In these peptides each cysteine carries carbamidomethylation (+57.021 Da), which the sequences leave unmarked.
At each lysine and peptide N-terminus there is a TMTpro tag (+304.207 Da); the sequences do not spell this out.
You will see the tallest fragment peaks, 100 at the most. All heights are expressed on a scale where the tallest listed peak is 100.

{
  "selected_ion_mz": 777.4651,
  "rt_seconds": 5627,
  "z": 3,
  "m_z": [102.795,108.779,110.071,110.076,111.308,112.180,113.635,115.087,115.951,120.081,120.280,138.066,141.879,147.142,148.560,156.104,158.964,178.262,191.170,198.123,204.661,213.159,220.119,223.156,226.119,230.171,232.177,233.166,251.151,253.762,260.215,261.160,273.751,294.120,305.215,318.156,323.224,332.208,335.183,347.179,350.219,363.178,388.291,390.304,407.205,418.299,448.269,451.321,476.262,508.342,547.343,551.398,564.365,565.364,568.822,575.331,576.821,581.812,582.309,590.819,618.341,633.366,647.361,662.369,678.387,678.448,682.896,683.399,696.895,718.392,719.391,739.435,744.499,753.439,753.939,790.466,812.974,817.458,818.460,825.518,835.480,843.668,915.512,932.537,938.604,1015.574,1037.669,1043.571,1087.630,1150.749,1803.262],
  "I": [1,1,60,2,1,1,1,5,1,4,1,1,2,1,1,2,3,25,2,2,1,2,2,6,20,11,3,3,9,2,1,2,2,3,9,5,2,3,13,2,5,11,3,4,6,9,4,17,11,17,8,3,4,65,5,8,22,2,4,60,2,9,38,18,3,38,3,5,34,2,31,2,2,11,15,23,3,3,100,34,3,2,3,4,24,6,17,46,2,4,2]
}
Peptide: IEDGVPQHLVLFLGGK 0.99
Modifications: only the fixed ones; Formula: C96[13C]14H178N22[15N]4O28; Monoisotopic mass: 2329.3655 Da; Precursor mass error: +3.4 ppm; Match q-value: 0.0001; Order taken from the database: none
Ions assigned:
451.32,y1
508.34,y2
565.36,y3
678.45,y4
825.52,y5
938.60,y6
1037.67,y7
1150.75,y8
418.30,b1
547.34,b2
662.37,b3
719.39,b4
818.46,b5
915.51,b6
1043.57,b7
590.82,b8++
647.36,b9++
696.90,b10++
753.44,b11++
581.81,b8-H2O++
582.31,b8-NH3++
390.30,a1
790.47,a5
1015.57,a7
198.12,int PQ-CO
213.16,int LV
223.16,int HL-CO
226.12,int PQ
233.17,int LF-CO
251.15,int HL
261.16,int LF
350.22,int HLV
363.18,int PQH
476.26,int PQHL
575.33,int PQHLV
110.07,imm. H
120.08,imm. F
305.22,intact tag
753.94,b11++ iso1

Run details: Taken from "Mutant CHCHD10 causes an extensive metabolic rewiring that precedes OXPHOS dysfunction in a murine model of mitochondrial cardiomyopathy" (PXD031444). organism=Mus musculus. Experimental condition: material: heart. Peptides were produced with trypsin as the protease. The peptide ions were fragmented by HCD; the mass spectrometer was Orbitrap Fusion Lumos.